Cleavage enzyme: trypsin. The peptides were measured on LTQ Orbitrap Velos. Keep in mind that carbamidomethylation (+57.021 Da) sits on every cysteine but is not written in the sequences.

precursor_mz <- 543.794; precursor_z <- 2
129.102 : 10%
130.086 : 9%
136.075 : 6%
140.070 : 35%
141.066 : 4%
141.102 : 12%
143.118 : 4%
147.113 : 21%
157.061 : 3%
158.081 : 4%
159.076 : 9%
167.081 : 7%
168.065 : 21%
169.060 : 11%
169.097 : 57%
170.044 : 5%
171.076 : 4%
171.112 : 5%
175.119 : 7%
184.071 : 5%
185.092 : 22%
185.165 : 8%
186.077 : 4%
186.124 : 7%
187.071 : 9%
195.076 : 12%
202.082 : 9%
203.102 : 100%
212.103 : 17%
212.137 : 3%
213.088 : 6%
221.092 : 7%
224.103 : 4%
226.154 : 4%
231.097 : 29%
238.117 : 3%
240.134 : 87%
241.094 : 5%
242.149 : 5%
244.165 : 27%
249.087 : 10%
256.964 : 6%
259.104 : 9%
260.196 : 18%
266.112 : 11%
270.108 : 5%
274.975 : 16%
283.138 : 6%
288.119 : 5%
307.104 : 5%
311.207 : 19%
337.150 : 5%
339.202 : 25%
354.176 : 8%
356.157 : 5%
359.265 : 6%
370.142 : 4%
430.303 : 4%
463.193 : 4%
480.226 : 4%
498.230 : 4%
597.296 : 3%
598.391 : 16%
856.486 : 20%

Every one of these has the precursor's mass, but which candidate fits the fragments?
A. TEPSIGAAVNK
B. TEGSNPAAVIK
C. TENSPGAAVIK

B fits best.

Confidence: 0.99
Peak assignments: 203.102 is a2+, 240.134 is internal PAA, 231.097 is b2+, 339.202 is internal PAAV, 147.113 is y1+, 856.486 is y9+, 260.196 is y2+, 598.391 is y6+, 129.102 is y1-H2O+, 130.086 is y1-NH3+, 259.104 is internal GSN, 354.176 is internal NPAA, 213.088 is b2-H2O+, 359.265 is y3+, 283.138 is internal NPA, 270.108 is b3-H2O+, 356.157 is internal GSNP, 242.149 is internal AAV, 288.119 is b3+, 241.094 is internal GSN-H2O, 430.303 is y4+